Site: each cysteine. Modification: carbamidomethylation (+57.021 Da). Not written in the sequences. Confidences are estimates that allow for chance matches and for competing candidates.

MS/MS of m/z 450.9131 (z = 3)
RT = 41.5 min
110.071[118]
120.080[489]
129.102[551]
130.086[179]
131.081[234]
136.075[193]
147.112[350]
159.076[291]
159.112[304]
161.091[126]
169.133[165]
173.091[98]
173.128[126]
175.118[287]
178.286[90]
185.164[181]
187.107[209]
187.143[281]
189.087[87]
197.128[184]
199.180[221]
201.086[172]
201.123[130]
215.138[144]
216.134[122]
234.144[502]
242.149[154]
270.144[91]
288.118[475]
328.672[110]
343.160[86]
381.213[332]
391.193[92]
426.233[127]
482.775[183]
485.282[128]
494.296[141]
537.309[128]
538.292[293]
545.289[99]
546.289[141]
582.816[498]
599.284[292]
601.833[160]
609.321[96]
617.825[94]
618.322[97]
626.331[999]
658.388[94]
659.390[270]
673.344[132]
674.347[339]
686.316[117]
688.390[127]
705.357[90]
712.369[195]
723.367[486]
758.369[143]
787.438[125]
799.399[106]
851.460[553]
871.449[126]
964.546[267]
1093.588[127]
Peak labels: 120.080 -> imm. F; 129.102 -> y1-H2O+; 130.086 -> y1-NH3+; 131.081 -> SA-CO internal; 147.112 -> y1+; 159.076 -> SA internal; 159.112 -> a2+; 173.091 -> AE-CO internal; 187.107 -> b2+; 201.086 -> AE internal; 216.134 -> y2-H2O+; 234.144 -> y2+; 288.118 -> SAE internal; 343.160 -> NDL internal; 381.213 -> y3+; 426.233 -> y7++; 482.775 -> y8++; 494.296 -> y4+; 538.292 -> y9-H2O++; 582.816 -> y10++; 609.321 -> y5+; 626.331 -> y11++; 705.357 -> y6-H2O+; 723.367 -> y6+; 851.460 -> y7+; 964.546 -> y8+; 1093.588 -> y9+
Putative IDs:
1. VSAEIKNDLFSK (almost certain)
Elemental formula: C60H99N15O20 | Calculated monoisotopic mass: 1349.7191 Da | Error: -1.2 ppm | Intensity explained: 59% | Bonds covered: 11 of 11 | Source protein: SH3 domain-binding protein 4 (SH3BP4, Q9P0V3) | Order not shown by the fragments: none

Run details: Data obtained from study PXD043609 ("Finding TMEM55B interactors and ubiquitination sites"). Species of origin: Homo sapiens. Experimental condition: strain: U2OS; material: cells; genotype: overexpression of TMEM55B-GFP; extract: GFP immunoprecipitation, gel bands. The proteins had been digested by trypsin. Spectra were recorded on Orbitrap Fusion Lumos using HCD fragmentation.